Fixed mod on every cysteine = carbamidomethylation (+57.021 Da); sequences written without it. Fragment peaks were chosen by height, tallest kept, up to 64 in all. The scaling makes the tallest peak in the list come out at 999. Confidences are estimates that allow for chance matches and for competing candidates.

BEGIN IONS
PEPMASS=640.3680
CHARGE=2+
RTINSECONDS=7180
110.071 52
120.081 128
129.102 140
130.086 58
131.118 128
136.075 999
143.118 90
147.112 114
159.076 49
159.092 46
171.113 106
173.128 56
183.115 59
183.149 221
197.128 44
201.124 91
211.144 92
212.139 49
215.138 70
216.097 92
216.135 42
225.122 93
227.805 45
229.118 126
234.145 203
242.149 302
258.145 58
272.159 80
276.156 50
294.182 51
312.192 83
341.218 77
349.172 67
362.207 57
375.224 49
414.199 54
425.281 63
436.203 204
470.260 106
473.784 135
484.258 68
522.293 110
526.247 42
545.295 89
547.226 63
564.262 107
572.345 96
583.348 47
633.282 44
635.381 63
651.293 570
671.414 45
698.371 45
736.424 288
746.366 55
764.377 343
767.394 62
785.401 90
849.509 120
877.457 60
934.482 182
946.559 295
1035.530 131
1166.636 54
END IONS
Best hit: IQDLVLHNISK
How sure: good
Calculated mass: 1278.7296 Da
Intensity explained: 14%
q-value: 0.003
Protein match: Cilia and flagella-associated protein 47 (Cfap47, A0A0G2JEB6)
Measured neutral mass: 1278.721 Da
Assigned peaks: {"imm(H)": 110.071, "y1-H2O": 129.102, "y1-NH3": 130.086, "y1": 147.112, "y2-H2O": 216.135, "b2-NH3": 225.122, "y2": 234.145, "b2": 242.149, "b4": 470.260}
Probably co-isolated: LQVELDSVTGLLSQSDSK [z=3] - b3 341.218, y3 349.172, y4 436.203, y5 564.262, y6 651.293, b6 698.371, y7 764.377, b7 785.401, y8 877.457, y9 934.482, y10 1035.530

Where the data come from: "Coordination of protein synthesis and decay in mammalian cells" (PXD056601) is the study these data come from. Sampled organism(s): Mus musculus. Protease for the digest: trypsin. Recorded with HCD fragmentation (instrument: Orbitrap Exploris 480).